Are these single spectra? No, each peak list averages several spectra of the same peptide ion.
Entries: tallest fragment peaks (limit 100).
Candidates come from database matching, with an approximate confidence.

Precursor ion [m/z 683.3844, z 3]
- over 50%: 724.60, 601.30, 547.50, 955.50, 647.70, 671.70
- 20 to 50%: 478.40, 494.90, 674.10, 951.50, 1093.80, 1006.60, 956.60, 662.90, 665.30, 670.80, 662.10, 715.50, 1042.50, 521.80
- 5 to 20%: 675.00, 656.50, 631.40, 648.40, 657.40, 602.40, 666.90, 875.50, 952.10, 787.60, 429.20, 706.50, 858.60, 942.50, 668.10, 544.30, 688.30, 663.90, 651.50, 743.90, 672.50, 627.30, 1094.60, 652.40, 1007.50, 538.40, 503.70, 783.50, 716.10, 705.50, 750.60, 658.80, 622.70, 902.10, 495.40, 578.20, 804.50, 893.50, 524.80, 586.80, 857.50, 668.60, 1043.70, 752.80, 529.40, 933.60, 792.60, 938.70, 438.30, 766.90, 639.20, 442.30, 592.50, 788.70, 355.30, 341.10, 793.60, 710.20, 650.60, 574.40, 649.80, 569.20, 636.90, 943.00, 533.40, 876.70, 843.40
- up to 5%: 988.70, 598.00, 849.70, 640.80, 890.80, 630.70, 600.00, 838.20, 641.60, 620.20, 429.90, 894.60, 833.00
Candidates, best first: {"HLILDLSTLSPAVSGPNSVK": "secure"}
Mods: none | Chemical formula: C91H154N24O29 | Calculated mass: 2047.1314 Da | Intensity explained: 46% | Cleavages seen: 10 of 19 | Protein: Homoaconitase, mitochondrial (lys2, Q9UT74) | Location: 335-354
Assigned peaks:
429.20,y4-H2O
478.40,y10^2+
521.80,y11^2+
538.40,b10-H2O^2+
544.30,y5
547.50,b10^2+
601.30,y6
602.40,y6 13C
631.40,b12^2+
688.30,y7
705.50,b6
715.50,b14-H2O^2+
724.60,b14^2+
743.90,b15-H2O^2+
858.60,b17^2+ or y9
875.50,b8-H2O
893.50,b8
894.60,b8 13C
902.10,b18^2+
942.50,b19-H2O^2+
951.50,b19^2+
955.50,y10
956.60,y10 13C
1006.60,b9
1007.50,b9 13C
1042.50,y11
1043.70,y11 13C

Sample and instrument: Sample organism: Schizosaccharomyces pombe. Fragmentation | CID. Fragment masses are of low resolution, good to about 0.5 m/z.